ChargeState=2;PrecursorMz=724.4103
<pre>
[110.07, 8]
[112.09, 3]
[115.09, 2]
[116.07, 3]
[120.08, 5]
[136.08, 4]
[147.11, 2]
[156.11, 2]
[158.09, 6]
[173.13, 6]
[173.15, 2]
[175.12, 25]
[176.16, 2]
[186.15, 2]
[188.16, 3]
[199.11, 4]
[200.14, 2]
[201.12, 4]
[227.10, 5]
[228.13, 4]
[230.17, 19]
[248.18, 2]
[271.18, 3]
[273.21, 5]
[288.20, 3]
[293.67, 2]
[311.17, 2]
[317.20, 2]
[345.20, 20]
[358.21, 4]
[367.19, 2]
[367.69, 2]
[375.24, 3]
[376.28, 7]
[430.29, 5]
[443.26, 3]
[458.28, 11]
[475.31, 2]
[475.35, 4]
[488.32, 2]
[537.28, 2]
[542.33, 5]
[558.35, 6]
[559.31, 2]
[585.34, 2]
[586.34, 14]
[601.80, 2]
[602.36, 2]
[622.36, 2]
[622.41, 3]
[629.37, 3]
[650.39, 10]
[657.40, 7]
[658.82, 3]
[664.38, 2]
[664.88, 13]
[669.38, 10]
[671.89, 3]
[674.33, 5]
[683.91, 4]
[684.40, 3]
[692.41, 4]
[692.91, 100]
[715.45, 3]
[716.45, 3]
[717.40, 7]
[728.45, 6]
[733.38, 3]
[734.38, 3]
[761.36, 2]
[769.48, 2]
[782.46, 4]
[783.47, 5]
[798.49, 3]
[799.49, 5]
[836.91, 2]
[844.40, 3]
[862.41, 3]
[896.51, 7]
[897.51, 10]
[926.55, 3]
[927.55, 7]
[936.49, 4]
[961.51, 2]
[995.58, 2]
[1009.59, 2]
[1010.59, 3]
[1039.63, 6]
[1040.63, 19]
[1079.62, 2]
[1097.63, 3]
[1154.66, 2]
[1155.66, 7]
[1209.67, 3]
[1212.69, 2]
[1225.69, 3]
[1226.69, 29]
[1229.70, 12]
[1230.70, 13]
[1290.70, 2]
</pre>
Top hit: (+229.16)-DLQM(+15.99)INISLR
Certainty: 99%
Other candidates: none found
PTMs: a TMT 6/10/11-plex tag on the N-terminus and oxidation on M4; Molecular formula: C59[13C]4H111N16[15N]O19S; Precursor error: -0.5 ppm; Bond coverage: 9 of 9; Source protein: Prohibitin (Phb2, A8DYI6); Location: 99-108; Protein's organism: Drosophila melanogaster; Observed mass: 1446.806 Da
Assigned peaks:
  175.12 y1
  288.20 y2
  375.24 y3
  488.32 y4
  602.36 y5
  715.45 y6
  345.20 b1
  458.28 b2
  586.34 b3
  733.38 b4
  158.09 y1-NH3
  271.18 y2-NH3
  358.21 y3-NH3
  585.34 y5-NH3
  798.49 y7-CH4SO
  926.55 y8-CH4SO
  1039.63 y9-CH4SO
  669.38 b4-CH4SO
  782.46 b5-CH4SO
  896.51 b6-CH4SO
  1009.59 b7-CH4SO
  317.20 a1
  430.29 a2
  558.35 a3
  692.41 parent-CH4SO 2+
  112.09 R-NH3 immonium
  230.17 cleaved tag

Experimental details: The sample originates from Drosophila melanogaster. Conditions of this sample: extract: iPOND streptavidin pull-down of EdU-labelled nascent chromatin; multiplexed conditions: EdU pulse and thymidine chase replicates. Digestion was done with trypsin. Fragmentation | HCD.